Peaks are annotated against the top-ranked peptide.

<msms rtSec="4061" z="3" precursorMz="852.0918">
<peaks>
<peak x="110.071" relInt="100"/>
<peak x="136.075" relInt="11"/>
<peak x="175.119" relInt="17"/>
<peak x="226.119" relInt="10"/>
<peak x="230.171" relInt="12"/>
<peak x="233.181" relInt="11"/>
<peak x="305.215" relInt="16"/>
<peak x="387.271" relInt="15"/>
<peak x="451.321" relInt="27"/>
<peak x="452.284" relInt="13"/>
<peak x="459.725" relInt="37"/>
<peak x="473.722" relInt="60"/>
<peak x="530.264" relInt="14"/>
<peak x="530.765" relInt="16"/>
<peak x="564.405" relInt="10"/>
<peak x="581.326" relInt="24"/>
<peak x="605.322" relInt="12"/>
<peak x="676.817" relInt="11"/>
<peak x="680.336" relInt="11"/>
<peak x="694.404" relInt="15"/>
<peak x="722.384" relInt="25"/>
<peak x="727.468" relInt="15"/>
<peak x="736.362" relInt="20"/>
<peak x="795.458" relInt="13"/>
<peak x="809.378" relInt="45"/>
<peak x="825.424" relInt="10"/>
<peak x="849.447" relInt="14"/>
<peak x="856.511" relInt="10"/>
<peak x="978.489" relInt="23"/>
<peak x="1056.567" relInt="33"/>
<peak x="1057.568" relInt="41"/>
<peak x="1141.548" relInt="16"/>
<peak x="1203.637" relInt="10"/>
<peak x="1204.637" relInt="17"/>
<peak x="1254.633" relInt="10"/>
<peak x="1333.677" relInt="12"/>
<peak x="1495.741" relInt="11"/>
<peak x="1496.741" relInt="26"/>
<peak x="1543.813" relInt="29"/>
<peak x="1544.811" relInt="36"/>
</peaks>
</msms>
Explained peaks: 175.119 is y1 | 387.271 is y3 | 1056.567 is y9 | 1203.637 is y10 | 1495.741 is y12 | 680.336 is b3 | 809.378 is b4 | 473.722 is b5(2+) | 530.264 is b6(2+) | 110.071 is Imm-H | 136.075 is Imm-Y | 305.215 is whole tag | 530.765 is b6(2+) isotope | 1057.568 is y9 isotope
Suggested sequence: [TMTpro]-NTC[Carbamidomethyl]EHIYEFPQLSEDVIR - 90%
PTMs: a TMTpro tag on the N-terminus and carbamidomethylation on C3
Formula: C106[13C]7H173N27[15N]2O36S
Calculated monoisotopic mass: 2553.2494 Da
Error: +1.6 ppm
Matched intensity: 47%
Bonds covered: 8 of 17
Taxon: Homo sapiens

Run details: The analysed material came from Homo sapiens. Experimental condition: material: cells. Protein cleavage by trypsin. Precursor fragmentation: HCD.